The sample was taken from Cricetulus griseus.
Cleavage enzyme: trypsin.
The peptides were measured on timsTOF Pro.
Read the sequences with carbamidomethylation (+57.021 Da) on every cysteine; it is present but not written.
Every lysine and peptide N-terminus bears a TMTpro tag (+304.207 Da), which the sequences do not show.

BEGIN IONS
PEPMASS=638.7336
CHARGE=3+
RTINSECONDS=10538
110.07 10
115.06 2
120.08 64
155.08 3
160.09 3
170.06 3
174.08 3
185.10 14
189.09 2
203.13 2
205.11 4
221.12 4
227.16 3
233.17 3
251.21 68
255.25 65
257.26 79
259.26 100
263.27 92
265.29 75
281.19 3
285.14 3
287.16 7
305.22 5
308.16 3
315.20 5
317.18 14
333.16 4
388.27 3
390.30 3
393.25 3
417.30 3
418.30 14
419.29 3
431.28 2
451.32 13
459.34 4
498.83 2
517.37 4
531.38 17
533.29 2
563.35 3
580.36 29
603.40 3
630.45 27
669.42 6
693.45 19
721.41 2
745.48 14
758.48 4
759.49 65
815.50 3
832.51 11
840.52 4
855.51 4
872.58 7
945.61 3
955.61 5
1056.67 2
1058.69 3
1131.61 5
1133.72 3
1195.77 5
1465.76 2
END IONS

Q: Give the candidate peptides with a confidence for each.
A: ILVELTTFLEK
Posterior probability: 99%
Runners-up: none

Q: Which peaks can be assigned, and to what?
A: 759.49 -> b4, 120.08 -> imm F, 580.36 -> y2, 630.45 -> b3, 693.45 -> y3, 531.38 -> b2, 418.30 -> b1, 451.32 -> y1, 872.58 -> b5, 305.22 -> intact tag, 955.61 -> b6-H2O, 840.52 -> y4, 390.30 -> a1, 1056.67 -> b7-H2O